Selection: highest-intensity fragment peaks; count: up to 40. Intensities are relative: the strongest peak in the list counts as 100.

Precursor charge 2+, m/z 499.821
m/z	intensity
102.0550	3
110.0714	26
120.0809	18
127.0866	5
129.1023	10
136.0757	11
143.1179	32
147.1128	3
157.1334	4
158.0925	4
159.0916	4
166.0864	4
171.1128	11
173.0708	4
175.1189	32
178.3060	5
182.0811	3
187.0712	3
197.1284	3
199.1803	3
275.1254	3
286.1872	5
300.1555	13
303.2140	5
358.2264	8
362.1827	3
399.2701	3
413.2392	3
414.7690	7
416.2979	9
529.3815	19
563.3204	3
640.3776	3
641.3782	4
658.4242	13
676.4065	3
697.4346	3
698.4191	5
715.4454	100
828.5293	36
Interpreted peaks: 102.0550 is immonium E; 143.1179 is a2; 158.0925 is y1-17; 171.1128 is b2; 175.1189 is y1; 187.0712 is int. GE; 286.1872 is y2-17; 300.1555 is int. IGE; 303.2140 is y2; 358.2264 is y6(2+); 399.2701 is y3-17; 413.2392 is int. LIGE; 414.7690 is y7(2+); 416.2979 is y3; 529.3815 is y4; 658.4242 is y5; 697.4346 is y6-18; 698.4191 is y6-17; 715.4454 is y6; 828.5293 is y7
Likeliest peptide: GLIGEIIKR
Match probability: 99%
Close rivals: none found
Elemental formula: C45H83N13O12
Monoisotopic mass: 997.6284 Da
Share of listed intensity explained: 72%
Backbone bonds with an ion: 7 of 8
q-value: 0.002
Precursor neutral mass: 997.627 Da
Order not fixed by the main ion series: G1-L2

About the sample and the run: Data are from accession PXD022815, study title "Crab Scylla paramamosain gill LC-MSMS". Taxonomy: Scylla paramamosain. Digest: trypsin. Instrument: Orbitrap Fusion Lumos, HCD.